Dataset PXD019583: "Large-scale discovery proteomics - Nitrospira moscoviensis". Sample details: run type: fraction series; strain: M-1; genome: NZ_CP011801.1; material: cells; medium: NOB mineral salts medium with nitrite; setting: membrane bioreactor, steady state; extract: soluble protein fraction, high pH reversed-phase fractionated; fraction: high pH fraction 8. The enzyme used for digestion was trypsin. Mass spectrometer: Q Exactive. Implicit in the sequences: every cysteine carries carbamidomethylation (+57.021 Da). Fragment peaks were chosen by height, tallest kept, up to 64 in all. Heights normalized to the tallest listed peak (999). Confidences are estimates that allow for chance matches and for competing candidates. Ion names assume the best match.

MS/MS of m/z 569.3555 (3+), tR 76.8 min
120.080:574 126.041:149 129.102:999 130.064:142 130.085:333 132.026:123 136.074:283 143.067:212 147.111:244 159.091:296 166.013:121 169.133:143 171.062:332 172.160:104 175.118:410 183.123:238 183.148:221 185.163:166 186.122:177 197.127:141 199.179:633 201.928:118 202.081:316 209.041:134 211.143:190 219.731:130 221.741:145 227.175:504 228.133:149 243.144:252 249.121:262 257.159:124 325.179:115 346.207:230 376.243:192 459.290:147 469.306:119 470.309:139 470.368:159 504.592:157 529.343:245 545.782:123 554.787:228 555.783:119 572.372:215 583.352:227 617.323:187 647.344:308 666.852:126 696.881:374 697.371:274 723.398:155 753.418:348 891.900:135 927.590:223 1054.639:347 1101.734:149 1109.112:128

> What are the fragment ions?
y1 at 147.11, y3 at 346.21, y4 at 459.29, y5 at 572.37, y8 at 927.59, b2 at 227.18, b4 at 469.31, b5 at 583.35, y1-H2O at 129.10, y1-NH3 at 130.09, y2-H2O at 257.16, a2 at 199.18

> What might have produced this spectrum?
LLNKNPVELLLIAQK - 99%

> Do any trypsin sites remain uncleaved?
Yes; the enzyme missed 1, after K4.